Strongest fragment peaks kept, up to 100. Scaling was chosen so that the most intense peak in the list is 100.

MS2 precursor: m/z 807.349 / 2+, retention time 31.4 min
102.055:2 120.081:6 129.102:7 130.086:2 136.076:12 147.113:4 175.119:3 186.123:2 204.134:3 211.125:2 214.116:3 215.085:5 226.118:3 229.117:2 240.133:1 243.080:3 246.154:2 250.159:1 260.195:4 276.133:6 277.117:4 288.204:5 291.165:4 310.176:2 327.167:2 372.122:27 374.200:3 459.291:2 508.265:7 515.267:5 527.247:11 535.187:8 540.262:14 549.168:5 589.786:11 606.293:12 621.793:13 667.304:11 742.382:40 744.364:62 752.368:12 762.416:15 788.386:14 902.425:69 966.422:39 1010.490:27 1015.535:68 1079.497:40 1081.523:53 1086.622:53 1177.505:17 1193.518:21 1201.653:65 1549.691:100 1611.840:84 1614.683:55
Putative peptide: C(pyrocam)VEYLNEREM(ox)SGK (confidence 75%)
Measured neutral mass: 1612.683 Da
Identified fragments: immonium E 102.06, y1-H2O 129.10, y1-NH3 130.09, immonium Y 136.08, y1 147.11, y2-H2O 186.12, y2 204.13, a2 215.09, b2 243.08, y3 291.17, b3 372.12, y9-CH4SO++ 508.27, b4 535.19, y9++ 540.26, y10++ 621.79, y7-CH4SO 788.39, y8 966.42

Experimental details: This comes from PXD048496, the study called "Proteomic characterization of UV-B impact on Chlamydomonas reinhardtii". Sample: Chlamydomonas reinhardtii. Conditions of this sample: material: cells, membrane-enriched pellet; treatment: UV-B; time: 16 h; medium: High Salt Medium. Enzyme: trypsin. Data acquired on Q Exactive HF.